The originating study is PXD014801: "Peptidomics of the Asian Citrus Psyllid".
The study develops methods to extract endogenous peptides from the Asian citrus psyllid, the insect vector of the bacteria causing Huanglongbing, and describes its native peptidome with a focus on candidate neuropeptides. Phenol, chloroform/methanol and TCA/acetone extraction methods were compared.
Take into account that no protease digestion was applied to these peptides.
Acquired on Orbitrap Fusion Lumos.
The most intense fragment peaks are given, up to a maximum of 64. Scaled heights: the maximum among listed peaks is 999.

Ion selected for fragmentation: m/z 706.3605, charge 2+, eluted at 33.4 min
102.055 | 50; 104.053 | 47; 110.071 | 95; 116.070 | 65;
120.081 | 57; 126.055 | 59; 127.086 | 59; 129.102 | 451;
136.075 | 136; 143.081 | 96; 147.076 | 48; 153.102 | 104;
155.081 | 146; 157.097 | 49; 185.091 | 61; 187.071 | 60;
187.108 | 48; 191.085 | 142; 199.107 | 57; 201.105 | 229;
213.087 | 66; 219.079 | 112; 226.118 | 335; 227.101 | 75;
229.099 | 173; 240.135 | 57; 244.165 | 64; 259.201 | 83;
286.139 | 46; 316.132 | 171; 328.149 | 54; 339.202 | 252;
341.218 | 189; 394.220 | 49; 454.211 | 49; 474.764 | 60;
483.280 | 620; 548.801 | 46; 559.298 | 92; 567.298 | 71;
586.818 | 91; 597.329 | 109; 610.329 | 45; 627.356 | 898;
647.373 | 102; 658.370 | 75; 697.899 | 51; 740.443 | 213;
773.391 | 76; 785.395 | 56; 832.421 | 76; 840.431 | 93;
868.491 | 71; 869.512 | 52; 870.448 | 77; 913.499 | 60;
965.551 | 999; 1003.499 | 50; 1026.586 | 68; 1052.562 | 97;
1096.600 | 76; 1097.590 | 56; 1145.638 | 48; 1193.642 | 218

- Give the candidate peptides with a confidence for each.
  {"SMPMPQIPQRVQ": 0.99}

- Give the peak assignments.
  104.05 is imm M, 147.08 is y1, 191.09 is a2, 201.11 is int. MP-CO, 219.08 is b2, 226.12 is int. PQ, 229.10 is int. MP, 316.13 is b3, 339.20 is int. PQI, 454.21 is int. PMPQ, 474.76 is y8-NH3^2, 483.28 is y8^2, 548.80 is y9^2, 567.30 is int. PMPQI, 597.33 is y10^2, 610.33 is y5-NH3, 627.36 is y5, 740.44 is y6, 868.49 is y7, 965.55 is y8, 1096.60 is y9, 1193.64 is y10

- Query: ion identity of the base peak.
  m/z: 965.551 | Ion: y8 | Description: the last 8 residues (PQIPQRVQ), charge 1+